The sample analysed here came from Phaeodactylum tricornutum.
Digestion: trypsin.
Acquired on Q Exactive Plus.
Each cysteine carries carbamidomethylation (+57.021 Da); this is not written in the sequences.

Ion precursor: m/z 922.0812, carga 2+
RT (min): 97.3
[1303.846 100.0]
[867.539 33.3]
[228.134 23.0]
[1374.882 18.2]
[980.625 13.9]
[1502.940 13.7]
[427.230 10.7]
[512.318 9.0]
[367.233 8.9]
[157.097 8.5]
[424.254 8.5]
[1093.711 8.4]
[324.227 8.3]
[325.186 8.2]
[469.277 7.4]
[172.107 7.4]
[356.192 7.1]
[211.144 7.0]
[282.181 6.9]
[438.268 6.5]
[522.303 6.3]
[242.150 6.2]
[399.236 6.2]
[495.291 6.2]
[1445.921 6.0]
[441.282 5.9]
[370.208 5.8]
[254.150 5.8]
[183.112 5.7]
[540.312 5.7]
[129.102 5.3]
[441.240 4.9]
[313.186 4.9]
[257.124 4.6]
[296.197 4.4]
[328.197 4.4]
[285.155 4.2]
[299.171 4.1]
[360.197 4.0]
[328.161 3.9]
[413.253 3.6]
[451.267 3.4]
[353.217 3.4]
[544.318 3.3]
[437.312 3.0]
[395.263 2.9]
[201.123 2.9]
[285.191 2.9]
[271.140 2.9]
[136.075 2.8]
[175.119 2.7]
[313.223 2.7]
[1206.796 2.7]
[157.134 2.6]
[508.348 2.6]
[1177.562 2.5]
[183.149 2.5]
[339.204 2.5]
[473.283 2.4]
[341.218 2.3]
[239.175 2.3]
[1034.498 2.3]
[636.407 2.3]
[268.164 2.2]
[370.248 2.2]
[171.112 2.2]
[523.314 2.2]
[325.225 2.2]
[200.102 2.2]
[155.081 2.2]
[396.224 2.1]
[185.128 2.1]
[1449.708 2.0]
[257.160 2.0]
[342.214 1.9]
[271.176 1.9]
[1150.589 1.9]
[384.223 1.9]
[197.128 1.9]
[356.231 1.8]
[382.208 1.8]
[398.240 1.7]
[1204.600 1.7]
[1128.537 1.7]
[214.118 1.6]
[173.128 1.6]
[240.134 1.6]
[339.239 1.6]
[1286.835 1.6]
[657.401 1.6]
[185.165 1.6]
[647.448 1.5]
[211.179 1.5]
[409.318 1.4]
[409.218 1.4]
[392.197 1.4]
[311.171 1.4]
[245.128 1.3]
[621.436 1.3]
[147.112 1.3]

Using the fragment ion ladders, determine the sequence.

Charge 2+ and m/z 922.0812 put the neutral mass of the precursor at 1842.148 Da.

The y ions, taken from the C-terminus, build up from water plus a proton (19.018):
y1 175.119: +156.101 = R
y? 360.197: +185.078 = a gap, perhaps A + N, or G + Q
y? 473.283: +113.086 = L/I
y? 544.318: +71.035 = A
y? 657.401: +113.083 = L/I
y? 867.539: +210.138 = a gap, perhaps L/I + P
y? 980.625: +113.086 = L/I
y? 1093.711: +113.086 = L/I
y? 1206.796: +113.085 = L/I
y? 1303.846: +97.050 = P
y? 1374.882: +71.036 = A
y? 1445.921: +71.039 = A
y? 1502.940: +57.019 = G
From the final y ion to the full peptide (MH+): 340.22 = residues not identified by this step

b series, read from the N-terminus, beginning at a proton (1.007):
b? 157.097: +156.090 = a gap, perhaps R, or G + V
b? 228.134: +71.037 = A
b? 341.218: +113.084 = L/I
b? 398.240: +57.022 = G
b? 469.277: +71.037 = A
b? 540.312: +71.035 = A

What the steps support is [gap 156.090]ALGAAPLLL[gap 210.138]LAL[gap 185.078]R; they leave the rest open. L = Leu or Ile.

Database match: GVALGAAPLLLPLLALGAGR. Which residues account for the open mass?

GV weighs 156.090, for the gap of 156.090.
PL weighs 210.137, for the gap of 210.138.
GAG weighs 185.080, for the gap of 185.078.
Peptide mass: 1842.145 Da (calculated).

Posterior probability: 99%
Ions assigned: 175.119 is y1 | 360.197 is y4 | 473.283 is y5 | 544.318 is y6 | 657.401 is y7 | 867.539 is y9 | 980.625 is y10 | 1093.711 is y11 | 1206.796 is y12 | 1303.846 is y13 | 1374.882 is y14 | 1445.921 is y15 | 1502.940 is y16 | 157.097 is b2 | 228.134 is b3 | 341.218 is b4 | 398.240 is b5 | 469.277 is b6 | 540.312 is b7 | 451.267 is b6-H2O | 522.303 is b7-H2O | 129.102 is a2 | 313.223 is a4 | 370.248 is a5 | 441.282 is a6 | 512.318 is a7 | 157.134 is int. AL-CO | 171.112 is int. VA | 183.149 is int. PL-CO | 185.128 is int. AL | 200.102 is int. GAA | 211.144 is int. PL | 240.134 is int. AAP | 242.150 is int. ALG | 282.181 is int. APL | 299.171 is int. LGAG | 313.186 is int. ALGA | 324.227 is int. PLL | 353.217 is int. AAPL | 395.263 is int. APLL | 437.312 is int. PLLL | 508.348 is int. PLLAL | 647.448 is int. PLLLPL